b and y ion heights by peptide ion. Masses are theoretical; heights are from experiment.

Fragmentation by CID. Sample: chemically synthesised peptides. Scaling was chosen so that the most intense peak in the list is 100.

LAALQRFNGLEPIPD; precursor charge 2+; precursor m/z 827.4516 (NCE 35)
(231.098 5%) [y2]
(256.166 1%) [b3]
(344.182 3%) [y3]
(369.250 1%) [b4]
(400.742 1%) [b7^2]
(441.234 25%) [y4]
(457.764 1%) [b8^2]
(486.275 1%) [b9^2]
(497.308 2%) [b5]
(542.817 2%) [b10^2]
(570.277 21%) [y5]
(579.301 1%) [y10^2]
(607.338 5%) [b11^2]
(643.330 3%) [y11^2]
(653.409 7%) [b6]
(655.864 29%) [b12^2]
(683.361 2%) [y6]
(699.872 3%) [y12^2]
(712.406 65%) [b13^2]
(735.391 2%) [y13^2]
(740.383 6%) [y7]
(760.933 12%) [b14^2]
(800.478 8%) [b7]
(854.425 3%) [y8]
(914.521 14%) [b8]
(971.542 4%) [b9]
(1001.494 5%) [y9]
(1084.626 56%) [b10]
(1157.595 9%) [y10]
(1213.669 90%) [b11]
(1285.654 3%) [y11]
(1310.722 2%) [b12]
(1398.738 1%) [y12]
(1423.806 100%) [b13]
(1469.775 1%) [y13]
(1520.858 1%) [b14]
(1540.812 1%) [y14]

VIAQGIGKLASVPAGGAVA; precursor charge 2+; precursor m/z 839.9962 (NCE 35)
(260.160 1%) [y3]
(284.197 1%) [b3]
(317.182 1%) [y4]
(374.203 1%) [y5]
(412.255 1%) [b4]
(445.241 1%) [y6]
(469.277 2%) [b5]
(476.303 1%) [b10^2]
(542.293 75%) [y7]
(549.319 2%) [y13^2]
(569.353 2%) [b12^2]
(582.361 3%) [b6]
(634.372 2%) [y15^2]
(639.382 3%) [b7]
(641.362 10%) [y8]
(653.398 6%) [b14^2]
(681.909 3%) [b15^2]
(698.401 10%) [y16^2]
(710.420 7%) [b16^2]
(728.394 12%) [y9]
(733.920 7%) [y17^2]
(745.938 7%) [b17^2]
(767.477 7%) [b8]
(790.462 10%) [y18^2]
(795.472 35%) [b18^2]
(799.431 10%) [y10]
(880.561 5%) [b9]
(912.515 4%) [y11]
(951.599 17%) [b10]
(1038.631 13%) [b11]
(1040.610 3%) [y12]
(1097.631 5%) [y13]
(1137.699 100%) [b12]
(1210.715 1%) [y14]
(1234.752 2%) [b13]
(1267.737 1%) [y15]
(1305.789 1%) [b14]
(1362.810 2%) [b15]
(1395.795 6%) [y16]
(1419.832 2%) [b16]
(1466.833 1%) [y17]
(1490.869 1%) [b17]

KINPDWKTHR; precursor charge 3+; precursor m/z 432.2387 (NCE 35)
(175.119 5%) [y1]
(207.116 1%) [y3^2]
(227.145 1%) [b4^2]
(242.186 1%) [b2]
(271.164 1%) [y4^2]
(312.178 3%) [y2]
(356.229 5%) [b3]
(364.204 100%) [y5^2]
(413.226 19%) [y3]
(421.717 4%) [y6^2]
(453.282 1%) [b4]
(470.243 7%) [y7^2]
(492.269 1%) [b8^2]
(527.265 13%) [y8^2]
(541.320 3%) [y4]
(560.799 5%) [b9^2]
(568.309 40%) [b5]
(583.807 22%) [y9^2]
(727.400 1%) [y5]
(754.388 1%) [b6]
(842.427 1%) [y6]
(882.483 1%) [b7]
(939.480 1%) [y7]

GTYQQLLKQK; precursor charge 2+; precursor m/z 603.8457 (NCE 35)
(275.171 29%) [y2]
(315.221 1%) [y5^2]
(322.140 2%) [b3]
(379.250 1%) [y6^2]
(403.266 55%) [y3]
(443.279 8%) [y7^2]
(450.198 7%) [b4]
(466.764 7%) [b8^2]
(516.350 64%) [y4]
(524.811 100%) [y8^2]
(575.335 19%) [y9^2]
(578.257 9%) [b5]
(629.434 48%) [y5]
(691.341 20%) [b6]
(757.493 46%) [y6]
(804.425 33%) [b7]
(885.552 27%) [y7]
(932.520 7%) [b8]
(1048.615 13%) [y8]
(1060.579 38%) [b9]
(1149.663 1%) [y9]

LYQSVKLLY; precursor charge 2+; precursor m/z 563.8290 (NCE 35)
(182.081 30%) [y1]
(277.155 23%) [b2]
(295.165 10%) [y2]
(318.210 1%) [y5^2]
(360.208 1%) [b6^2]
(405.213 16%) [b3]
(408.249 5%) [y3]
(416.750 22%) [b7^2]
(425.755 22%) [y7^2]
(473.292 20%) [b8^2]
(492.245 6%) [b4]
(507.287 4%) [y8^2]
(536.344 24%) [y4]
(591.314 14%) [b5]
(635.413 9%) [y5]
(719.409 4%) [b6]
(722.445 38%) [y6]
(832.493 29%) [b7]
(850.503 44%) [y7]
(945.577 100%) [b8]
(1013.567 1%) [y8]

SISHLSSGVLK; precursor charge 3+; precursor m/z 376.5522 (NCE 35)
(130.602 1%) [y2^2]
(180.136 1%) [y3^2]
(201.123 36%) [b2]
(269.653 1%) [b5^2]
(288.155 1%) [b3]
(352.221 3%) [y7^2]
(356.685 1%) [b7^2]
(359.265 10%) [y3]
(385.196 1%) [b8^2]
(416.287 4%) [y4]
(420.751 2%) [y8^2]
(434.730 1%) [b9^2]
(464.267 100%) [y9^2]
(503.319 9%) [y5]
(520.809 10%) [y10^2]
(538.298 1%) [b5]
(590.351 9%) [y6]
(625.330 1%) [b6]
(703.435 11%) [y7]
(712.362 1%) [b7]
(769.384 1%) [b8]
(840.494 1%) [y8]
(868.452 1%) [b9]

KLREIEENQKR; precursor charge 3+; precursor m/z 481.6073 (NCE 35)
(175.119 28%) [y1]
(216.140 1%) [y3^2]
(242.186 2%) [b2]
(264.169 9%) [b4^2]
(273.161 14%) [y4^2]
(303.214 21%) [y2]
(320.711 1%) [b5^2]
(337.683 30%) [y5^2]
(385.232 22%) [b6^2]
(398.287 7%) [b3]
(402.204 9%) [y6^2]
(431.272 26%) [y3]
(449.753 38%) [b7^2]
(458.746 27%) [y7^2]
(506.775 5%) [b8^2]
(523.267 6%) [y8^2]
(527.330 8%) [b4]
(545.315 17%) [y4]
(570.804 19%) [b9^2]
(601.318 35%) [y9^2]
(640.414 100%) [b5]
(657.860 39%) [y10^2]
(674.358 12%) [y5]
(769.457 18%) [b6]
(803.401 7%) [y6]
(898.499 8%) [b7]
(916.485 2%) [y7]
(1012.542 1%) [b8]
(1140.601 3%) [b9]